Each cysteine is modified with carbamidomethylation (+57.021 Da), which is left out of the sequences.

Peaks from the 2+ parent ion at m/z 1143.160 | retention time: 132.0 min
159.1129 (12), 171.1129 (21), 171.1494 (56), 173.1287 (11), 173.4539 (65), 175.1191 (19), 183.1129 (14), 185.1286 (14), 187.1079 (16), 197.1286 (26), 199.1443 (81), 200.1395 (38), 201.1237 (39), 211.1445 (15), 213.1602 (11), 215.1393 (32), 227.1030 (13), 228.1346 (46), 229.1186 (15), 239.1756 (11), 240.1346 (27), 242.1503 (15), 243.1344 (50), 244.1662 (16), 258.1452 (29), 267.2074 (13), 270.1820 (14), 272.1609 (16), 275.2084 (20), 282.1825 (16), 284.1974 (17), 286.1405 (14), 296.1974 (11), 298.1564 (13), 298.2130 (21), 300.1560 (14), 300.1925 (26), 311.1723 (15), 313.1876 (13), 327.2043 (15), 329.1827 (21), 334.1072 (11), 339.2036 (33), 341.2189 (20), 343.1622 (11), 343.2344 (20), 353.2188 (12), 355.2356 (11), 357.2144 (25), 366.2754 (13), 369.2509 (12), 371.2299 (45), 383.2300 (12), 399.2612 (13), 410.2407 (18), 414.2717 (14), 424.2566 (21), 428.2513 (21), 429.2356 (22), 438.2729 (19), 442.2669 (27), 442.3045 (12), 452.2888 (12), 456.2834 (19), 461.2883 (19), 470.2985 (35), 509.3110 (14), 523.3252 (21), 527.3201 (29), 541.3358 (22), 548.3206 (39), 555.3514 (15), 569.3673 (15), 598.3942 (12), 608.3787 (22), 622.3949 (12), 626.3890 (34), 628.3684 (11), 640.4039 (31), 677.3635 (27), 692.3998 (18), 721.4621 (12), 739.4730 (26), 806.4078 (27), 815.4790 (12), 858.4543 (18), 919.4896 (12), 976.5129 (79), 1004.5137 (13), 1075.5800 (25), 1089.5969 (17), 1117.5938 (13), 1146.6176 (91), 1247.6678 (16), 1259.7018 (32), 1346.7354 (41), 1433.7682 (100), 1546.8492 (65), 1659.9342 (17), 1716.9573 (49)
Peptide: VVVTGLGLISSLGIGLEESWKK
P(correct): 0.99
PTMs: none; Elemental formula: C105H177N25O31; Share of listed intensity explained: 52%; Bonds covered: 19 of 21; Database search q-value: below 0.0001; Observed mass: 2284.305 Da; Order not shown by the fragments: none
Interpreted peaks: a2 (171.1494), b2 (199.1443), internal GLG (228.1346), internal VTG-H2O (240.1346), internal VTG (258.1452), internal TGL (272.1609), y2 (275.2084), internal VVT-H2O (282.1825), internal LGL (284.1974), b3 (298.2130), internal GLE (300.1560), internal VVT (300.1925), internal TGLG (329.1827), internal GLGL (341.2189), internal VVTG (357.2144), internal VTGL (371.2299), b4 (399.2612), b5-H2O (438.2729), b5 (456.2834), y3 (461.2883), y4 (548.3206), b6 (569.3673), a7 (598.3942), b7-H2O (608.3787), b7 (626.3890), y5 (677.3635), b8-H2O (721.4621), b8 (739.4730), y6 (806.4078), y7 (919.4896), y8 (976.5129), y9 (1089.5969), y10 (1146.6176), y11 (1259.7018), y12 (1346.7354), y13 (1433.7682), y14 (1546.8492), y15 (1659.9342), y16 (1716.9573)

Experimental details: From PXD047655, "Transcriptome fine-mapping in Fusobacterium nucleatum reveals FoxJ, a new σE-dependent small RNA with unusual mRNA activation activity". This sample is of Fusobacterium nucleatum subsp. nucleatum ATCC 23726 origin. Sample conditions: strain: ATCC 23726; material: cells; genome: NZ_CP028109.1. Enzyme: trypsin. Instrument: Orbitrap Fusion (fragmentation by HCD).